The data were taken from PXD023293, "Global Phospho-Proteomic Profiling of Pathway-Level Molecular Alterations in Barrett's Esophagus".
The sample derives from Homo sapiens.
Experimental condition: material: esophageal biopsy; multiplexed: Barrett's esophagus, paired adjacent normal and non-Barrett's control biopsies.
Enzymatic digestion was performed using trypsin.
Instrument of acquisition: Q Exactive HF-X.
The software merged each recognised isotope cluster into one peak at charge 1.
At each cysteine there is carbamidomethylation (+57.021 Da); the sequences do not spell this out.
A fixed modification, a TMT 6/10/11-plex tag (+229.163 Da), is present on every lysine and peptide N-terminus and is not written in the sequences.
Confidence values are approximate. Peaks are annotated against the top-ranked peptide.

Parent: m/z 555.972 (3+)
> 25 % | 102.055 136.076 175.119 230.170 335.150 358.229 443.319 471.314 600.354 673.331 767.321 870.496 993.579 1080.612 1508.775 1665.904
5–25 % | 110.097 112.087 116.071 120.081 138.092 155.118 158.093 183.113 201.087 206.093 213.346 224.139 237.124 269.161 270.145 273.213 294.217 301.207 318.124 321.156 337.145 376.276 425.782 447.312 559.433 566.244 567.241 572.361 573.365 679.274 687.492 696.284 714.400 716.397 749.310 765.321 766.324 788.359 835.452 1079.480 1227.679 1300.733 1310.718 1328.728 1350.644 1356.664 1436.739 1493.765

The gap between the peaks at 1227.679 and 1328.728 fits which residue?
Here the gap is 101.049, a match for threonine (T) with its residue mass of 101.048.

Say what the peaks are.
175.119 y1 +R | 673.331 y5 | 788.359 y6 +D | 1079.480 y8 +QY | 294.217 b1++ +K | 993.579 b4 +QYD | 1080.612 b5 +S | 1227.679 b6 +F | 1328.728 b7 +T | 158.093 y1-NH3 | 321.156 y2-NH3 | 1310.718 b7-H2O | 559.433 a1 | 687.492 a2 | 1300.733 a7 | 1665.904 parent | 112.087 R-NH3 immonium | 120.081 F immonium | 136.076 Y immonium | 230.170 cleaved tag

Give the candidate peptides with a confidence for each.
- KQYDSFTYR: almost certain

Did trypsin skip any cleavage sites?
The peptide has 1, after K1.

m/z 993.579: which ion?
m/z: 993.579 | Ion: b4 | Description: the first 4 residues (KQYD), charge 1+

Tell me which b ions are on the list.
b1, b4, b5, b6 and b7.